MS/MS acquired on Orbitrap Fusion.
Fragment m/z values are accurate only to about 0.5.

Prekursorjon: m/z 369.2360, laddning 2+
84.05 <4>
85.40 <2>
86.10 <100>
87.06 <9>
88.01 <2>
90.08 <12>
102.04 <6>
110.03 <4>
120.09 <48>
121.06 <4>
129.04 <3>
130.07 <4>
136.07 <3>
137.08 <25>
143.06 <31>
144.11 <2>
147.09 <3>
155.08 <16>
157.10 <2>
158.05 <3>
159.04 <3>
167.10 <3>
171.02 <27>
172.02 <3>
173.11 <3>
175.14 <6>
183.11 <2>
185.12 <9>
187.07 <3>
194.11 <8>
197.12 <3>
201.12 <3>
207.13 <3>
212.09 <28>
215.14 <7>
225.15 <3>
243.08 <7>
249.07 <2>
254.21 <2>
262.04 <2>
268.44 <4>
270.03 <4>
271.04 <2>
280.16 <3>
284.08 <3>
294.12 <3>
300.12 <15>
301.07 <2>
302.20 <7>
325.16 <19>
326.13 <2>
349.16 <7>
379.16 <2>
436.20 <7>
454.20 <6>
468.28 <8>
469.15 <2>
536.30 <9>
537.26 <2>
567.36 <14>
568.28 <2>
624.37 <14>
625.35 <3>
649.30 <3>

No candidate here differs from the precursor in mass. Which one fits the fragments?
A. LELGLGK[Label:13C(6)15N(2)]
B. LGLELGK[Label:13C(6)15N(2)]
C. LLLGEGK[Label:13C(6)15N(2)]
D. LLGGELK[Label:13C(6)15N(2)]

B = LGLELGK[Label:13C(6)15N(2)].

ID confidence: firm
Peak labels:
a2 143.06
y2 212.09
b2 171.02
y1-H2O 137.08
y3 325.16
y1 155.08
y6 624.37
y5 567.36
y2-H2O 194.11
y4-H2O 436.20
y4 454.20
y6 iso1 625.35
y5 iso1 568.28